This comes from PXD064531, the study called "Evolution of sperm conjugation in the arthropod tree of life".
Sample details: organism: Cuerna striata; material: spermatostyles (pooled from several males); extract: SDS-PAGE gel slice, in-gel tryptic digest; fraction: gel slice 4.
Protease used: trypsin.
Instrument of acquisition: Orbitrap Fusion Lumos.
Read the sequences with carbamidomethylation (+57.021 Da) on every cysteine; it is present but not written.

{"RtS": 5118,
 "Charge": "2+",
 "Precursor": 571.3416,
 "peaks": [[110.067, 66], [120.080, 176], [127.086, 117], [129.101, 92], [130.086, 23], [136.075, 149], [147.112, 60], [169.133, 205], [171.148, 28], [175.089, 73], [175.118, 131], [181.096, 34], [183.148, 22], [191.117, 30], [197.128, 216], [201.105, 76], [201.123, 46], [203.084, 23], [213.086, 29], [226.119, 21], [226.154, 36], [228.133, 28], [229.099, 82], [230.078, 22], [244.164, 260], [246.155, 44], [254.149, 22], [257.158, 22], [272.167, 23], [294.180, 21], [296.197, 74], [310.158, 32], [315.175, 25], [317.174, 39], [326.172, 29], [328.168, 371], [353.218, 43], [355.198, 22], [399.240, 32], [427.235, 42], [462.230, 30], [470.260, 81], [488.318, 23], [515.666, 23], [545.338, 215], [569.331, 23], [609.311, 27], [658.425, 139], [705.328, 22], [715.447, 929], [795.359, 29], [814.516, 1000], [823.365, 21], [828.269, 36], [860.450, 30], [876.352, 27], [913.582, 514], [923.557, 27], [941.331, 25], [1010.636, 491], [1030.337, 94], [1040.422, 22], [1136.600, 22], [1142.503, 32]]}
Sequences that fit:
1) MPVVGLGTLVR (99%)
Chemical formula: C51H92N14O13S
Precursor error: -0.2 ppm
Share of listed intensity explained: 69%
Backbone bonds with an ion: 8 of 10
From protein: NADP-dependent oxidoreductase domain-containing protein (g.17069, A0A1B6GB61)
Location: 19-29
Observed mass: 1140.669 Da
Interpreted peaks: 814.516 -> y8, 715.447 -> y7, 913.582 -> y9, 1010.636 -> y10, 328.168 -> b3, 197.128 -> internal PV, 545.338 -> y5, 169.133 -> internal PV-CO, 658.425 -> y6, 175.118 -> y1, 229.099 -> b2, 201.105 -> a2, 296.197 -> internal PVV, 353.218 -> internal PVVG, 427.235 -> b4, 399.240 -> y8-NH3^2, 310.158 -> b3-H2O, 228.133 -> internal GLG, 488.318 -> y4, 257.158 -> y2-NH3